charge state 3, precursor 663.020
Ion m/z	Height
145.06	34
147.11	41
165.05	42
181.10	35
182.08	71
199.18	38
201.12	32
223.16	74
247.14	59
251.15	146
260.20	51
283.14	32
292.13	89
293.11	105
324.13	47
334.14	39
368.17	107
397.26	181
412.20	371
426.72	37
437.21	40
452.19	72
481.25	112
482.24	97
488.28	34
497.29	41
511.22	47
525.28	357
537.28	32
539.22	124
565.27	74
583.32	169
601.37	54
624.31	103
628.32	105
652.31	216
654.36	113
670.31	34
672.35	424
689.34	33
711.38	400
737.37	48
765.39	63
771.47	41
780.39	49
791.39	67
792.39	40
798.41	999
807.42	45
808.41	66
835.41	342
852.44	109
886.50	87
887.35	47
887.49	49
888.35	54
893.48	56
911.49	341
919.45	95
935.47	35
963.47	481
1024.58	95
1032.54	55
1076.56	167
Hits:
- (+26)-TFHIFYQLLSGAGEHLK (very likely, 90%)
PTMs: an acetaldehyde adduct on the N-terminus
Theoretical neutral mass: 1986.0363 Da
Protein: Myosin-10 (Myh10, Q61879)
Species: Mus musculus
Observed mass: 1986.038 Da
Order taken from the database: T1-H3, G13-E14
Assignments: 147.11 -> y1, 260.20 -> y2, 397.26 -> y3, 583.32 -> y5, 654.36 -> y6, 711.38 -> y7, 798.41 -> y8, 911.49 -> y9, 1024.58 -> y10, 412.20 -> b3, 525.28 -> b4, 672.35 -> b5, 835.41 -> b6, 963.47 -> b7, 482.24 -> b7^2+, 1076.56 -> b8, 780.39 -> y8-18, 893.48 -> y9-18, 247.14 -> a2, 497.29 -> a4, 807.42 -> a6, 935.47 -> a7, 145.06 -> internal SG, 201.12 -> internal LS, 223.16 -> internal HI-28, 251.15 -> internal HI, 292.13 -> internal YQ, 324.13 -> internal GEH, 437.21 -> internal GEHL

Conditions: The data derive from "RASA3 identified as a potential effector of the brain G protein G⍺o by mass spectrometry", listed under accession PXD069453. Derived from Mus musculus. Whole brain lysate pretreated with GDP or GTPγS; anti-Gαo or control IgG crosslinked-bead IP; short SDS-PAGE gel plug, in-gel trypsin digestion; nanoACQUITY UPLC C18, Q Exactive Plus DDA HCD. The sample: material: whole brain lysate immunoprecipitate; treatment: control IgG IP; extract: gel plug in-gel tryptic digest. Proteins were cut into peptides with trypsin. Instrument | Q Exactive Plus.